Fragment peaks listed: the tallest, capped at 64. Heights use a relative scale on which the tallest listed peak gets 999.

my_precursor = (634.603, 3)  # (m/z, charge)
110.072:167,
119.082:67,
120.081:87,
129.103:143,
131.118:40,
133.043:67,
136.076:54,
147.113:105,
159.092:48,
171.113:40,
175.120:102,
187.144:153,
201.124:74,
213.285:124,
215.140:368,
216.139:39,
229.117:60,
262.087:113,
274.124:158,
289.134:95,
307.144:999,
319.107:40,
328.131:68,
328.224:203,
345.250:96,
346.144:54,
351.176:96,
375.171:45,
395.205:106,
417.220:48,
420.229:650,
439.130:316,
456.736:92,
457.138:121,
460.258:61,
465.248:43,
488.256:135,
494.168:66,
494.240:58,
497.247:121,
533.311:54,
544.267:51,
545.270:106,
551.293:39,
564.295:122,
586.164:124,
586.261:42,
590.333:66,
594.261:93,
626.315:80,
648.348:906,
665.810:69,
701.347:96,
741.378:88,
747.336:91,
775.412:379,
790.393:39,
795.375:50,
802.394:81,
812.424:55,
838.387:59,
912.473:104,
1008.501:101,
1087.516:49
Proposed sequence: M(ox)NM(ox)YNEGDLTHFNQR
Certainty: 0.90
Alternative assignments: none close
PTMs: oxidation on M1 and oxidation on M3
Calculated monoisotopic mass: 1900.7832 Da
Share of listed intensity explained: 14%
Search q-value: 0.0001
Precursor neutral mass: 1900.787 Da
Matched peaks: 110.072 H immonium, 564.295 y4, 262.087 b2, 175.120 y1, 351.176 y5++, 701.347 y5, 747.336 y12++, 120.081 F immonium, 802.394 y6, 665.810 y11++, 136.076 Y immonium, 544.267 y9++, 1087.516 y9, 417.220 y3

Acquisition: Sample species: Danio rerio. Cleavage enzyme: trypsin. Acquisition details: instrument Q Exactive HF, fragmentation HCD.